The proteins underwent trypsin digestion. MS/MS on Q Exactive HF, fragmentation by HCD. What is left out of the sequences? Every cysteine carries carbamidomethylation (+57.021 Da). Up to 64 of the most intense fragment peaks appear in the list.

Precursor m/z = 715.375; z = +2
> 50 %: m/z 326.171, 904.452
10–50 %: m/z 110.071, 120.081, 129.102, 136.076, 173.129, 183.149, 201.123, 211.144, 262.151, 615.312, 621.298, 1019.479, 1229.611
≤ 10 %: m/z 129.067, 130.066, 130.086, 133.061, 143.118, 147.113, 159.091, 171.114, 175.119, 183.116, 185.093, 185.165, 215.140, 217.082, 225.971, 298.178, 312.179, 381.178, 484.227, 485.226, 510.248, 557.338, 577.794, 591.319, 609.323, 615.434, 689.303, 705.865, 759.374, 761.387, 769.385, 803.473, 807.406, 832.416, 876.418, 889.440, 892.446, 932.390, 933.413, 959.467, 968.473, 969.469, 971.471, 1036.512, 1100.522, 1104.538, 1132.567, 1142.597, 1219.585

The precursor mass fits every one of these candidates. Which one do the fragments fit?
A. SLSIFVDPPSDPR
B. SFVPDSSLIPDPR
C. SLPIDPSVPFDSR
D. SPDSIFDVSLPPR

Candidate C. For the b and y ions, the match counts are 5 for A, 1 for B, 12 for C and 2 for D.

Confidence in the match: 0.90
Peak assignments:
ion	m/z
Imm-F	120.081
a2	173.129
y1	175.119
LP-CO internal	183.149
PS internal	185.093
b2	201.123
LP internal	211.144
y2	262.151
b3	298.178
PID internal	326.171
y9²⁺	510.248
PIDPSV internal	609.323
y11²⁺	615.312
y5	621.298
y7	807.406
y8	904.452
y9	1019.479
y10	1132.567
y11	1229.611